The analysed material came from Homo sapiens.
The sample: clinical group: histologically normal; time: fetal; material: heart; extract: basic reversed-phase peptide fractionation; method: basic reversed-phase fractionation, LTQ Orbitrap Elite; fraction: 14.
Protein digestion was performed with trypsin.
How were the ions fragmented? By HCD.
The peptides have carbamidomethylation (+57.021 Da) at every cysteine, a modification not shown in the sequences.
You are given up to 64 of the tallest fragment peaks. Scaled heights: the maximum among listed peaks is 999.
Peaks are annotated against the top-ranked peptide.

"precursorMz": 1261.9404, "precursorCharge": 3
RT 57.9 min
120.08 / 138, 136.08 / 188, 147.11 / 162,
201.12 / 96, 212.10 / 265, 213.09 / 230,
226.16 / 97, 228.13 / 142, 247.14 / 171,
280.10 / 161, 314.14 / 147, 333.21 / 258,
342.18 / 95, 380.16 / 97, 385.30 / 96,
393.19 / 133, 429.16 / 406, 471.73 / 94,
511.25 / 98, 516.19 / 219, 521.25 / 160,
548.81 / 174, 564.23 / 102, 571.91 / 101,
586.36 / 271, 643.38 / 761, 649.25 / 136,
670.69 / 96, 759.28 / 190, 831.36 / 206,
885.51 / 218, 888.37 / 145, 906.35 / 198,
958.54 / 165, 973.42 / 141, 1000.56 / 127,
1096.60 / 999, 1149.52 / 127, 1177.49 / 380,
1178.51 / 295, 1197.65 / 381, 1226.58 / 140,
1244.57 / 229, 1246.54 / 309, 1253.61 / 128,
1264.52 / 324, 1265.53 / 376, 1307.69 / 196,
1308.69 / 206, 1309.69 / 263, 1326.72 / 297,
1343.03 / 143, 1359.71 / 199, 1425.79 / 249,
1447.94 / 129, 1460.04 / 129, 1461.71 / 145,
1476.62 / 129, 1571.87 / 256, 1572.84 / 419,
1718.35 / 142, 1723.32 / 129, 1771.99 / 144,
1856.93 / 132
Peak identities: 147.11: y1 | 333.21: y3 | 586.36: y6 | 643.38: y7 | 885.51: y9 | 1096.60: y11 | 548.81: y11++ | 1197.65: y12 | 1571.87: y15 | 1771.99: y17 | 759.28: b7 | 906.35: b8 | 1177.49: b11 | 1264.52: b12 | 1476.62: b14 | 1307.69: y13-H2O | 1308.69: y13-NH3 | 1246.54: b12-H2O | 201.12: int(LS) | 212.10: int(PN) | 213.09: int(PD) | 228.13: int(VQ) | 247.14: int(VF) | 314.14: int(PDT) | 429.16: int(PDTD) | 649.25: int(PDTDYG) | 120.08: immonium F | 136.08: immonium Y | 1265.53: b12 isotope | 1309.69: y13-NH3 isotope
Likeliest peptide: GSETSHCFTGLSPDTDYGVTVFVQTPNLEGPGVSVK at M+1
P(correct): 85%
Competing matches: none
Molecular formula: C165H252N42O58S; Cleavages seen: 14 of 35; Observed mass: 3782.799 Da (M+1 peak); Order taken from the database: G1-C7, T9-L11, P13-D14, T15-V19, T20-V21, F22-Q24, P26-N27, L28-E29, P31-V33, S34-V35